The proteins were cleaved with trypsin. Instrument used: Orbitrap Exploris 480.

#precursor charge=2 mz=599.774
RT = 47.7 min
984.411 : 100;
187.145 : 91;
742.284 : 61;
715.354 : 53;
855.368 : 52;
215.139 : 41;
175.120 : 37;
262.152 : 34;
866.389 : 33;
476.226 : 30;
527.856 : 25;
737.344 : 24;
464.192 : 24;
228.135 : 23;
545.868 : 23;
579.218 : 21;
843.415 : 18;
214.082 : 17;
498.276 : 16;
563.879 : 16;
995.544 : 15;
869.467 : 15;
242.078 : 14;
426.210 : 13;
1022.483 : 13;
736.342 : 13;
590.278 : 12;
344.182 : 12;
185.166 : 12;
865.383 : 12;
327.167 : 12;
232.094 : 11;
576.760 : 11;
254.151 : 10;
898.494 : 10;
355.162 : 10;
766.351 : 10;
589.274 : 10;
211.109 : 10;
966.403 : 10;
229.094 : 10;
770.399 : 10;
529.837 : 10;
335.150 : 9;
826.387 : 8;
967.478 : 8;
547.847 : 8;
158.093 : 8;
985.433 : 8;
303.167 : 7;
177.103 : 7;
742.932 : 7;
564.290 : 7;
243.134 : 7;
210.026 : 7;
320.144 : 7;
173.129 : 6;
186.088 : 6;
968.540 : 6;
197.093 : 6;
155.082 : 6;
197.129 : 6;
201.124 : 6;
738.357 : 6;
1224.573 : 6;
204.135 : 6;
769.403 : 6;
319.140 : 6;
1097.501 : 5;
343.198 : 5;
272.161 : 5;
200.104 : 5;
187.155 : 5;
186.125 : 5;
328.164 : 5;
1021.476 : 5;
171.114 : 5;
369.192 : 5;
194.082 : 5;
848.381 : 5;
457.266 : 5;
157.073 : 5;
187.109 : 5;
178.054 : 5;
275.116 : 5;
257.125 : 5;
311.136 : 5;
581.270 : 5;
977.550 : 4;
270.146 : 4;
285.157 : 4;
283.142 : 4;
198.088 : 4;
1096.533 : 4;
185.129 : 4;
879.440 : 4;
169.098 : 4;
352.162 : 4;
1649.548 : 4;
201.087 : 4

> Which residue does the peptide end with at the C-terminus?
Arginine (R).

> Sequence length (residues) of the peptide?
9 residues in total.

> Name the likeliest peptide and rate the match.
TLELYDEC[+57.0215]R
Est. probability: 0.99

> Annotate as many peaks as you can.
y1 = 175.120; y2 = 335.150; y3 = 464.192; y4 = 579.218; y5 = 742.284; y6 = 855.368; y7 = 984.411; y8 = 1097.501; b2 = 215.139; b3 = 344.182; b4 = 457.266; y1-17 = 158.093; y7-18 = 966.403; b2-18 = 197.129; a2 = 187.145

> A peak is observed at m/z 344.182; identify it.
Assignment for m/z 344.182: b3, i.e. the first 3 residues (TLE), charge 1+.

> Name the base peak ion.
m/z 984.411: y7, the last 7 residues (ELYDECR), charge 1+.